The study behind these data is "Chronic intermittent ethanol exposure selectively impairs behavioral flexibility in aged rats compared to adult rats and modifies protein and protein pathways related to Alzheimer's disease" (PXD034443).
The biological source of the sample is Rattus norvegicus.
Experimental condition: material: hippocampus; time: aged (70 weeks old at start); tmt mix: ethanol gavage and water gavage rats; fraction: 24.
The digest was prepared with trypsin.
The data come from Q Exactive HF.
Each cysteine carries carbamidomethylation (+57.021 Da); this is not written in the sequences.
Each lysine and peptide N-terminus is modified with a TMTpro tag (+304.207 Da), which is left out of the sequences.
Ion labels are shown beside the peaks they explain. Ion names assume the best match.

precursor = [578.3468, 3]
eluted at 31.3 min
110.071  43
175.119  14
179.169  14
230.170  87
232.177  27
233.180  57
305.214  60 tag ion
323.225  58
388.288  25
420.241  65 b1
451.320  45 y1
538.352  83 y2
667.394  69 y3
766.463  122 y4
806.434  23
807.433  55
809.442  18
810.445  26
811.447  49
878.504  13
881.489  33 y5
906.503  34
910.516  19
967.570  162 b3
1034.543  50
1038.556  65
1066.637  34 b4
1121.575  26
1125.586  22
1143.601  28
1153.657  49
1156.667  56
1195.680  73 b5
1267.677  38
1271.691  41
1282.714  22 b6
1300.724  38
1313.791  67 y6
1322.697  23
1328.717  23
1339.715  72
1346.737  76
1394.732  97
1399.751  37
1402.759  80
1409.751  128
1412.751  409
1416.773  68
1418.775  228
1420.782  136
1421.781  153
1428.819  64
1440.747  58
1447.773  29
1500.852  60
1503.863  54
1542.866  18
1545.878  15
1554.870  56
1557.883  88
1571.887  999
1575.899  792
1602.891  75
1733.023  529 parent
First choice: DKDVESK [fairly confident]
Mass error: -0.2 ppm
Matched intensity: 22%
Backbone bonds with an ion: 6 of 6
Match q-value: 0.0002
Measured neutral mass: 1732.019 Da
Order taken from the database: none